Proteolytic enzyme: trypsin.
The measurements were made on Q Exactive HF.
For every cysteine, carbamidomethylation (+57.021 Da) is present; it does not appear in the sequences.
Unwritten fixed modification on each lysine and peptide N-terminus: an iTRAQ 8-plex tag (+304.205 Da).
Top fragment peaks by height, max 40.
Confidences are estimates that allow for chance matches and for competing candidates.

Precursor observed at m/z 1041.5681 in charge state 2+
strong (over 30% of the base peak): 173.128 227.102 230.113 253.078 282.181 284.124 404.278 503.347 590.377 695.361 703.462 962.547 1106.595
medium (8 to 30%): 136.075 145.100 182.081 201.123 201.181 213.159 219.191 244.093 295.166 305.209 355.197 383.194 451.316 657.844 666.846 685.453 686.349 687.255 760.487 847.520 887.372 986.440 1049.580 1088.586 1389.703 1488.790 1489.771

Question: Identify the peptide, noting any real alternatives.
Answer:
1. VVSIGSDSGPEGVIVSLY (confidence 99%)

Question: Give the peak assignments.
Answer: 136.08 = immonium Y, 173.13 = int. SI-CO, 182.08 = y1, 201.12 = int. SI, 213.16 = int. VI, 227.10 = int. PE, 284.12 = int. GPE, 295.17 = y2, 383.19 = int. PEGV, 404.28 = b1, 503.35 = b2, 590.38 = b3, 685.45 = b4-H2O, 703.46 = b4, 760.49 = b5, 847.52 = b6, 962.55 = b7, 1049.58 = b8, 1088.59 = b9-H2O, 1106.60 = b9, 1389.70 = b12, 1488.79 = b13